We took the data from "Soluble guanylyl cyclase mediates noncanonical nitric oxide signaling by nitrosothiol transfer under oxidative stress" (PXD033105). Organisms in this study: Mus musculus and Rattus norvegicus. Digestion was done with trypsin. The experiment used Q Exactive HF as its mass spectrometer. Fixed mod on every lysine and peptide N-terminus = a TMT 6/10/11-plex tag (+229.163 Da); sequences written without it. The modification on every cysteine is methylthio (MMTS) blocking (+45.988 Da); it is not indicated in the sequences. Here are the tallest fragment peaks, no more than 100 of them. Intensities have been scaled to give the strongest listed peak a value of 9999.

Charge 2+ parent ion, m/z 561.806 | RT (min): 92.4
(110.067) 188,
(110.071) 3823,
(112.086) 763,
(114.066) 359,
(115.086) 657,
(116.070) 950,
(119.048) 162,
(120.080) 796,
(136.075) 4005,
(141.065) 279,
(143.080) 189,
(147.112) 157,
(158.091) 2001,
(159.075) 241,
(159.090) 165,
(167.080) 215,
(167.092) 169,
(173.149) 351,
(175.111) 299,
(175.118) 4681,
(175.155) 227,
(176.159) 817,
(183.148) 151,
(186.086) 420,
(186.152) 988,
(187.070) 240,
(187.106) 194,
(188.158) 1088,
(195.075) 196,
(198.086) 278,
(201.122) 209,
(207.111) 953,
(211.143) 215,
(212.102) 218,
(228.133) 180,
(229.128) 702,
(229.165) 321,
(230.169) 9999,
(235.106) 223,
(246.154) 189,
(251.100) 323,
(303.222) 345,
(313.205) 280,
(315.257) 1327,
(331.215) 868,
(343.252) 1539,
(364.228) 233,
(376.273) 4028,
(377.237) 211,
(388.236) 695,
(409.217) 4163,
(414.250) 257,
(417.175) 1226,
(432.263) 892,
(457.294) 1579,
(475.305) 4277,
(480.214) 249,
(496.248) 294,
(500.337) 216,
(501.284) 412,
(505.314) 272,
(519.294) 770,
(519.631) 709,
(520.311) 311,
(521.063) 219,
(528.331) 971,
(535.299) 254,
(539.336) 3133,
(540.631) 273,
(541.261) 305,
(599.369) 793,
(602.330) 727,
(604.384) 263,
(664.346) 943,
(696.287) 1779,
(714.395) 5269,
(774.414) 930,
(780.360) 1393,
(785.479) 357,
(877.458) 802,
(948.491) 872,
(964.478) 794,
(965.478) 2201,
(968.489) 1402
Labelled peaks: 175.118 -> y1, 246.154 -> y2, 409.217 -> y3, 780.360 -> y7, 343.252 -> b1, 457.294 -> b2, 528.331 -> b3, 599.369 -> b4, 714.395 -> b5, 877.458 -> b6, 948.491 -> b7, 158.091 -> y1-NH3, 229.128 -> y2-NH3, 315.257 -> a1, 500.337 -> a3, 112.086 -> imm. R-NH3, 136.075 -> imm. Y, 230.169 -> intact tag
Top candidate: INAADYAR
Probability correct: 99%
Elemental formula: C46[13C]4H80N13[15N]O15
Theoretical neutral mass: 1121.6032 Da
Intensity explained: 47%
Neutral mass: 1121.597 Da